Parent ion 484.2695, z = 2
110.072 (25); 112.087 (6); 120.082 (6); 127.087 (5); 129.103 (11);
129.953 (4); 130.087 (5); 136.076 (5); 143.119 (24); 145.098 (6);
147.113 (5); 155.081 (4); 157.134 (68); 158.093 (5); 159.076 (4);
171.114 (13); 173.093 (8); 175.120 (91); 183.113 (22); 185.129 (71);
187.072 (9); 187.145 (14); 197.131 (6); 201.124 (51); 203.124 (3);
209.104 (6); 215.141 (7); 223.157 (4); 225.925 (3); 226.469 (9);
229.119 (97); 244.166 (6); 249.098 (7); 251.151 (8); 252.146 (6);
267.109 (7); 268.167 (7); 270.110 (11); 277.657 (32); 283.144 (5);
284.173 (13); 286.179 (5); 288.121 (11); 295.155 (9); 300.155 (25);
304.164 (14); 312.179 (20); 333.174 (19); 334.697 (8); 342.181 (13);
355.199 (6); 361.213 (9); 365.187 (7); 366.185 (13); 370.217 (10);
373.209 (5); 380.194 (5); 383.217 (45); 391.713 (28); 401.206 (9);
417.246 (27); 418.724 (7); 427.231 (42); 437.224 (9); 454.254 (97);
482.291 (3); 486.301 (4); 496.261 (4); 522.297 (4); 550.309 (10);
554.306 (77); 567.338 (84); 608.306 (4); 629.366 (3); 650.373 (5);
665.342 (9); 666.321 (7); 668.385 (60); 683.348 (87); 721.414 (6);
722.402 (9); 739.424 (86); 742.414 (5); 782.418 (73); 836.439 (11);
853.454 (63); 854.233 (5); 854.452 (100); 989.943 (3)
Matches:
* LDATLAAHR, 99%
Modifications: none | Elemental formula: C41H70N14O13 | Error: -0.2 ppm | Intensity explained: 62% | Cleavages seen: 8 of 8 | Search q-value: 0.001 | Order not fixed by the main ion series: none
Fragment annotation: y8 (854.452) | b2 (229.119) | y4 (454.254) | y1 (175.120) | y7 (739.424) | y5 (567.338) | internal LA (185.129) | internal LA-28 (157.134) | y6 (668.385) | a2 (201.124) | y3 (383.217) | immonium H (110.072) | b3 (300.155) | y2 (312.179) | internal TL-28 (187.145) | y5^2 (284.173) | internal DAT-18 (270.110) | internal DAT (288.121) | y8-18 (836.439) | y7^2 (370.217) | y5-17 (550.309) | y2-17 (295.155) | b4 (401.206) | y7-18^2 (361.213) | internal DA (187.072) | y7-17 (722.402) | y4-17 (437.224) | y6^2 (334.697) | internal AT (173.093) | internal ATL-18 (268.167) | y8-18^2 (418.724) | internal TL (215.141) | internal AT-28 (145.098) | y7-18 (721.414) | immonium R-17 (112.087) | internal TL-18 (197.131) | internal AH (209.104) | y6-18 (650.373) | a4 (373.209) | y1-17 (158.093) | internal ATL (286.179) | internal DA-28 (159.076) | internal AT-18 (155.081)

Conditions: Peptides were generated by digestion with trypsin. Peptide fragmentation: HCD.